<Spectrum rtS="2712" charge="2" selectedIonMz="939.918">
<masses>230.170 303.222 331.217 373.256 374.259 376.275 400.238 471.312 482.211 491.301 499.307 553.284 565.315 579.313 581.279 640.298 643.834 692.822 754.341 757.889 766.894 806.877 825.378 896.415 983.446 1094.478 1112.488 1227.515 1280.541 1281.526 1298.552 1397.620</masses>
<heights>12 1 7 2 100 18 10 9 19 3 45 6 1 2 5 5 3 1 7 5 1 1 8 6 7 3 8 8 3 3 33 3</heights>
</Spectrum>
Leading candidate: (tmt)-TC(triox)VADESAANC(mmts)DK(tmt)
How sure: strong
Formula: C67[13C]8H125N17[15N]2O30S3
Theoretical neutral mass: 1877.8211 Da
Explained intensity: 47%
Cleavages seen: 12 of 12
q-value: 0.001
Protein match: Albumin (Alb, P07724)
Residues: 76-88
Organism: Mus musculus
Neutral mass: 1877.821 Da
Residues whose order the peaks leave open: none
Ion assignments: 230.170: tag ion, 303.222: a1, 331.217: b1, 376.275: y1, 482.211: b2, 491.301: y2, 553.284: a3, 581.279: b3, 640.298: y3, 754.341: y4, 825.378: y5, 896.415: y6, 983.446: y7, 1094.478: y8-18, 1112.488: y8, 1227.515: y9, 1280.541: y10-18, 1281.526: y10-17, 1298.552: y10, 1397.620: y11

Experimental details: Taxonomy: Mus musculus. Conditions of this sample: strain: C57BL/6J; material: quadriceps muscle; extract: TiO2 phosphopeptide enrichment (acetyl-lysine flow-through); sex: female; mixed groups: young, aged, aged + Corylin, pooled reference. Proteolysis: trypsin. Spectrometer: Orbitrap Fusion Lumos.